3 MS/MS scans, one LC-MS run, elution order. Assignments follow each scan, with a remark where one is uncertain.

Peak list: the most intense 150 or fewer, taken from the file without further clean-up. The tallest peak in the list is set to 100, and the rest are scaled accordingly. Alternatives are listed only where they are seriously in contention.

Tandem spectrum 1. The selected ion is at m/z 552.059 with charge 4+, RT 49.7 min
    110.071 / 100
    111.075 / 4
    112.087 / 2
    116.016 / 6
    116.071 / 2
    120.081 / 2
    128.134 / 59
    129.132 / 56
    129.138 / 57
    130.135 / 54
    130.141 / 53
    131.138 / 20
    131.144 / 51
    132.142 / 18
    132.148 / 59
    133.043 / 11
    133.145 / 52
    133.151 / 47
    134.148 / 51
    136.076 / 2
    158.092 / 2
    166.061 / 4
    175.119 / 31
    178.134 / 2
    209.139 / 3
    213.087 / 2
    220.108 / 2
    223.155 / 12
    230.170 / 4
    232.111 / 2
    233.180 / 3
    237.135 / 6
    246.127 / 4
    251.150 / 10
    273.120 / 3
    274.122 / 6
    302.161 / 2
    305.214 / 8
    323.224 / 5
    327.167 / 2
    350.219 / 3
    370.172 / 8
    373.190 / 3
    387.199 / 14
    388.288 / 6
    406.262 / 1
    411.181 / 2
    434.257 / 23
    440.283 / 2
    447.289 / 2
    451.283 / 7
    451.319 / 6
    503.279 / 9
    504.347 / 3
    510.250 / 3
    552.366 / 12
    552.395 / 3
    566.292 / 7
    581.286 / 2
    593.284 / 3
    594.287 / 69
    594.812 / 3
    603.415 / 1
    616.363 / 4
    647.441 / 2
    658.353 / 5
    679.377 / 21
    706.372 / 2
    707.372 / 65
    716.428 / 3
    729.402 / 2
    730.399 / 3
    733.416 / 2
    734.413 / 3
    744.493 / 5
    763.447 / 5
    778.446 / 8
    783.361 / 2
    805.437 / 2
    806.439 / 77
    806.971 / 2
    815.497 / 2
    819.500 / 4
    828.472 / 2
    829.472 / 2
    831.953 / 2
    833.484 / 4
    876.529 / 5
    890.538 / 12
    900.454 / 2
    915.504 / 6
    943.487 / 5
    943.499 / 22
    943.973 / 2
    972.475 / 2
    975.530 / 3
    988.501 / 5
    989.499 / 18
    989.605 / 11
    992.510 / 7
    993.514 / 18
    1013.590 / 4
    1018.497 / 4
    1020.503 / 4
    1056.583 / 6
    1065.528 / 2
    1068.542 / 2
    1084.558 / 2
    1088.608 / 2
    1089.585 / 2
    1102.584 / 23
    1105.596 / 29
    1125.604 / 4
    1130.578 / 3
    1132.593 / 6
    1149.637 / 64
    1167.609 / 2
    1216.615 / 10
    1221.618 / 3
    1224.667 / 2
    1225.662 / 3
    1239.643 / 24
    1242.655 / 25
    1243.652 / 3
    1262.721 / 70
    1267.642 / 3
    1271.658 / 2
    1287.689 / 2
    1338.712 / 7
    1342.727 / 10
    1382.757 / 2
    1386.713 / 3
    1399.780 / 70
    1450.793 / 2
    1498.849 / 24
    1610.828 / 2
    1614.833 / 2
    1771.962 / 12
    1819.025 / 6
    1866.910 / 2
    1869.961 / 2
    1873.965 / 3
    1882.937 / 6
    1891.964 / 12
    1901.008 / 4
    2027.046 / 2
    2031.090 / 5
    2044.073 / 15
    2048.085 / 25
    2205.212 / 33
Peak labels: imm(H) 110.07, imm(H) iso1 111.08, imm(R-NH3) 112.09, reporter ion 128.13, reporter ion 129.13, reporter ion 129.14, reporter ion 130.14, reporter ion 130.14, reporter ion 131.14, reporter ion 131.14, reporter ion 132.14, reporter ion 132.15, imm(C(cam)) 133.04, reporter ion 133.15, reporter ion 133.15, reporter ion 134.15, y1-NH3+ 158.09, y1+ 175.12, internal-VH-CO 209.14, internal-PD 213.09, internal-HL-CO 223.16, internal-VH 237.14, internal-C[+57.0215]I-CO 246.13, internal-HL 251.15, y2-NH3+ 273.12, internal-C[+57.0215]I 274.12, whole tag 305.21, internal-IVH 350.22, y3-NH3+ 370.17, internal-C[+57.0215]IV 373.19, y3+ 387.20, a1+ 406.26, internal-HLC[+57.0215] 411.18, b1+ 434.26, internal-AK[+304.2071] 504.35, internal-C[+57.0215]IVH 510.25, a2+ 566.29, b2+ 594.29, internal-VAK[+304.2071] 603.42, a3+ 679.38, b3+ 707.37, internal-AK[+304.2071]PD 716.43, internal-C[+57.0215]VAK[+304.2071] 763.45, a4+ 778.45, b4+ 806.44, y4+ 819.50, y5+ 890.54, a5+ 915.50, b5+ 943.50, y6+ 989.61, b6+ 1056.58, y7+ 1149.64, b7+ 1216.62, y8+ 1262.72, y9-NH3+ 1382.76, b9+ 1386.71, y9+ 1399.78, y10+ 1498.85, y12+ 1771.96, b10+ 1819.03, b12+ 2031.09, precursor+ 2205.21
Interpretation: [+304.2071]-EC[+57.0215]IVHLC[+57.0215]VAK[+304.2071]PDR (secure, 99%)
Calculated monoisotopic mass: 2204.2055 Da; Share of listed intensity explained: 77%; Bond coverage: 11 of 12; Precursor neutral mass: 2204.207 Da; Residues whose order the peaks leave open: P11-D12

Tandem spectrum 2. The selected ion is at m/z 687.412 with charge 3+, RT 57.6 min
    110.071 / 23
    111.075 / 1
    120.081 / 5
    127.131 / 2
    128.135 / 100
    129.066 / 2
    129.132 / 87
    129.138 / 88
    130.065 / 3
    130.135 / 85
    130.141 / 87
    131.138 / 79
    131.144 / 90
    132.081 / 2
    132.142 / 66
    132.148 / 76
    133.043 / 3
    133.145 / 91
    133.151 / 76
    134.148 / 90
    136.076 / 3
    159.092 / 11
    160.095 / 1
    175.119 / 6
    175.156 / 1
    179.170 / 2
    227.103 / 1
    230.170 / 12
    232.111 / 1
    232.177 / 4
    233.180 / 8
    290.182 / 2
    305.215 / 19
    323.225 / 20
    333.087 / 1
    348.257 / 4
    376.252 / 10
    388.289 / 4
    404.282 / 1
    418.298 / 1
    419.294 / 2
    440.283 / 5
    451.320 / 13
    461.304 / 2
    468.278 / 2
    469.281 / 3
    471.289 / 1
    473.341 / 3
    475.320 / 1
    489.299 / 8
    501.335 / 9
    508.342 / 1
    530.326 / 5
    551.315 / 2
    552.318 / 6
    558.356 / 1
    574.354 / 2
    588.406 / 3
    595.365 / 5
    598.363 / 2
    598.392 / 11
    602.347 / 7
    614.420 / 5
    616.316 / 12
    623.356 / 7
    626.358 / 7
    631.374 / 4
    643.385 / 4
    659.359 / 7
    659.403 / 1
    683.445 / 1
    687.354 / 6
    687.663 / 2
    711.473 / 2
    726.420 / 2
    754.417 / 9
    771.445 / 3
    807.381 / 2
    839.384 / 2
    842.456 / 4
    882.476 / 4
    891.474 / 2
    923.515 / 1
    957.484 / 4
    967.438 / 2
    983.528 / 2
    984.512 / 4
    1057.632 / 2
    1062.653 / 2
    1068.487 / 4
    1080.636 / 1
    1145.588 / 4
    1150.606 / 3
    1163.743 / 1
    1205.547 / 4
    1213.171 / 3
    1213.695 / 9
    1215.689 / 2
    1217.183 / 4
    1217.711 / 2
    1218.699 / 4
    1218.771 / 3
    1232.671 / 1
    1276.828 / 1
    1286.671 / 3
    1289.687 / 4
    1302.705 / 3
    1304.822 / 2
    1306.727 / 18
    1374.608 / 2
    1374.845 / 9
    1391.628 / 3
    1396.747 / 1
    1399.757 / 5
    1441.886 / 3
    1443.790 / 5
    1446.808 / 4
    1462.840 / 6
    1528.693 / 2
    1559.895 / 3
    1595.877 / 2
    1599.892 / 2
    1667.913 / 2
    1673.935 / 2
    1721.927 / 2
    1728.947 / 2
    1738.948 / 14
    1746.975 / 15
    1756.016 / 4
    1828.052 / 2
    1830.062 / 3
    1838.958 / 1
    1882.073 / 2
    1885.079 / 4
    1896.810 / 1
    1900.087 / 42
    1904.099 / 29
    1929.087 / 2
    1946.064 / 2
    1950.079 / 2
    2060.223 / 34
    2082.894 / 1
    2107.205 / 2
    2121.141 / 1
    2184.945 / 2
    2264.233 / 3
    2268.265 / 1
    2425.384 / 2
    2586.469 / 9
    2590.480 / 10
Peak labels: imm(F) 120.08, reporter ion 127.13, reporter ion 128.14, reporter ion 129.13, reporter ion 129.14, reporter ion 130.14, reporter ion 130.14, reporter ion 131.14, reporter ion 131.14, reporter ion 132.14, reporter ion 132.15, reporter ion 133.15, reporter ion 133.15, reporter ion 134.15, whole tag 305.22, y1+ 451.32, a2+ 473.34, b2+ 501.34, y2+ 598.39, b3+ 614.42, y8-H2O++ 771.45, y4+ 842.46, y5+ 957.48, b6+ 1218.77, y7+ 1446.81, b8+ 1462.84, y8+ 1559.90, precursor+ 2060.22
Interpretation: [+304.2071]-PVLGK[+304.2071]DEDFK[+304.2071] (favoured, 75%)
Precursor neutral mass: 2059.214 Da

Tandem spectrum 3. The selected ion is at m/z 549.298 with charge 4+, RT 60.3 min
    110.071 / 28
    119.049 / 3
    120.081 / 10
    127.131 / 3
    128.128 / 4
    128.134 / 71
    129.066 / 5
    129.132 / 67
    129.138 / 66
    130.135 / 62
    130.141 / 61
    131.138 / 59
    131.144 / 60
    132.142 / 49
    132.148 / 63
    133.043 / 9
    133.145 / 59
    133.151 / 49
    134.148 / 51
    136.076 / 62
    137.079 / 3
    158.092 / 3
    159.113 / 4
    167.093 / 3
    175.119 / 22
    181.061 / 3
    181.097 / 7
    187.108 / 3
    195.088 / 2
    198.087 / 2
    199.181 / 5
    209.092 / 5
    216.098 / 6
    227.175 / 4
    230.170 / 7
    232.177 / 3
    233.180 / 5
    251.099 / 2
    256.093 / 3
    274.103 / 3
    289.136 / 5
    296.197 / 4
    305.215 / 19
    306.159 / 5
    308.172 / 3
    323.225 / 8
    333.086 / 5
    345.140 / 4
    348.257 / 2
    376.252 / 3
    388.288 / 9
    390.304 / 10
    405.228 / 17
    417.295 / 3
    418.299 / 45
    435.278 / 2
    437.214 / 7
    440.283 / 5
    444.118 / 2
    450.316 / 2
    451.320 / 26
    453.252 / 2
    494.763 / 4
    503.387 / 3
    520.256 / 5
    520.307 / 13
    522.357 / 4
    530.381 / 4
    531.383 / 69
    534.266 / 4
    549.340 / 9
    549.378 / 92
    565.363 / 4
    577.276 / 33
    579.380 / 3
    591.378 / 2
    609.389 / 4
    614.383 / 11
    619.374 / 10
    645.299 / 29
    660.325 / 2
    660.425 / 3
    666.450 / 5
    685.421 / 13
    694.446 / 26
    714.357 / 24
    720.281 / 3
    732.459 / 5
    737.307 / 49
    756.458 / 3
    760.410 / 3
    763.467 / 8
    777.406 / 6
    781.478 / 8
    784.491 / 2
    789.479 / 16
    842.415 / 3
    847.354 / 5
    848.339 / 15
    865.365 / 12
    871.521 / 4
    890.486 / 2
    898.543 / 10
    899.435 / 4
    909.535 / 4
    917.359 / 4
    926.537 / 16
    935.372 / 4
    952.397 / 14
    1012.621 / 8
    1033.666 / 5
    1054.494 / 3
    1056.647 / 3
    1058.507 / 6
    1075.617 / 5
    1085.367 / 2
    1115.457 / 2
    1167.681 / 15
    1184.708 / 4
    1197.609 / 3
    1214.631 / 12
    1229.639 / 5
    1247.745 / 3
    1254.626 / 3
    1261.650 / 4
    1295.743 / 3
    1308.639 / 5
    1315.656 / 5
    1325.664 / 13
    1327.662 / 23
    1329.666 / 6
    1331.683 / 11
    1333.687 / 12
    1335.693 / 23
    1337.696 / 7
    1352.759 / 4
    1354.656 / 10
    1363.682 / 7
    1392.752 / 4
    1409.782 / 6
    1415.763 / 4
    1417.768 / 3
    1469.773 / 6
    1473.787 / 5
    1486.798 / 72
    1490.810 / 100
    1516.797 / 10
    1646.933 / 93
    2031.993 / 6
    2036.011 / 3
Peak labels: imm(H) 110.07, imm(F) 120.08, reporter ion 127.13, reporter ion 128.13, reporter ion 128.13, reporter ion 129.13, reporter ion 129.14, reporter ion 130.14, reporter ion 130.14, reporter ion 131.14, reporter ion 131.14, reporter ion 132.14, reporter ion 132.15, reporter ion 133.15, reporter ion 133.15, reporter ion 134.15, y1-NH3+ 158.09, y1+ 175.12, whole tag 305.22, y3+ 437.21, b2+ 520.31, y4+ 534.27, a3+ 591.38, b3+ 619.37, y6+ 714.36, b4+ 732.46, b5+ 789.48, y8+ 842.42, a6+ 898.54, y9+ 899.44, b6+ 926.54, b8+ 1167.68, b9+ 1295.74, b10+ 1352.76, b11-NH3+ 1392.75, b11+ 1409.78
Interpretation: [+304.2071]-TNVLGHLQQGGAPT[-18.0106]PFDR (probable, 85%)
Calculated monoisotopic mass: 2193.1615 Da; Share of listed intensity explained: 43%; Bond coverage: 13 of 17; From protein: ATP-dependent 6-phosphofructokinase, liver type (Pfkl, P30835); Taxon: Rattus norvegicus; Precursor neutral mass: 2193.163 Da; Residues whose order the peaks leave open: T1-N2, L7-Q8, P13-T14, F16-D17

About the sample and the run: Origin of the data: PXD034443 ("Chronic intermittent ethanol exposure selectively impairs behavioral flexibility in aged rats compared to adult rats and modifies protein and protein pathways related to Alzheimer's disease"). In terms of species, the sample is from Rattus norvegicus. Sample conditions: material: hippocampus; time: aged (70 weeks old at start); tmt mix: ethanol gavage and water gavage rats; fraction: 8. Cleavage enzyme: trypsin. Analysis was carried out on Q Exactive HF.